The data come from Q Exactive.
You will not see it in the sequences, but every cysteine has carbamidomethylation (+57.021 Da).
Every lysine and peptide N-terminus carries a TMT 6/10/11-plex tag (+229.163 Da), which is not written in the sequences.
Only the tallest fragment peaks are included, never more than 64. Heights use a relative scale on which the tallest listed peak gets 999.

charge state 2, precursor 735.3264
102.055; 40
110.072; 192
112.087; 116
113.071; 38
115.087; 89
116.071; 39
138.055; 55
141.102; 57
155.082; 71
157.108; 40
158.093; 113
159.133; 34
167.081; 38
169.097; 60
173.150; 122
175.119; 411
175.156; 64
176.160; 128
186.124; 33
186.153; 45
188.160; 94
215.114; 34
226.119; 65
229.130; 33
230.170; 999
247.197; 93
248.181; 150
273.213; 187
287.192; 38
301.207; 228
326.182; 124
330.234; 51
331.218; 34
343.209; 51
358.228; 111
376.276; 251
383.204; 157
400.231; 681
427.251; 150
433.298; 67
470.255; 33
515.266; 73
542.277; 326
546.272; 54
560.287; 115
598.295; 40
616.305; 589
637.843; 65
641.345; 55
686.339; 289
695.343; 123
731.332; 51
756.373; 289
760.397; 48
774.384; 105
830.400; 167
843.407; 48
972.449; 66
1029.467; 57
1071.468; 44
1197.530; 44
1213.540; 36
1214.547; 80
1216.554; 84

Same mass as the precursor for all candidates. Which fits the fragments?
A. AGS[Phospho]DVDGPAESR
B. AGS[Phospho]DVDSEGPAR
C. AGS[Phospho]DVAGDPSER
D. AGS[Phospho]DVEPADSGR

Candidate B.

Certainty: confident, 99%
Peak labels:
| m/z | ion |
|---|---|
| 230.170 | intact tag |
| 400.231 | y4 |
| 616.305 | y6 |
| 175.119 | y1 |
| 542.277 | b4-H3PO4 |
| 686.339 | p-H3PO4++ |
| 756.373 | b6-H3PO4 |
| 301.207 | b1 |
| 273.213 | a1 |
| 830.400 | y8 |
| 383.204 | y4-NH3 |
| 427.251 | b3-H3PO4 |
| 326.182 | y3-NH3 |
| 112.087 | Imm-R-NH3 |
| 158.093 | y1-NH3 |
| 358.228 | b2 |
| 155.082 | internal GP |
| 972.449 | b8-H3PO4 |
| 226.119 | internal GPA |
| 169.097 | internal PA |
| 1029.467 | b9-H3PO4 |
| 141.102 | internal PA-CO |
| 641.345 | b5-H3PO4 |
| 330.234 | a2 |
| 343.209 | y3 |
| 731.332 | y7 |
| 843.407 | b7-H3PO4 |
| 1071.468 | y11-H3PO4 |
| 598.295 | y6-H2O |
| 157.108 | y1-H2O |
| 102.055 | Imm-E |
| 229.130 | y2-NH3 |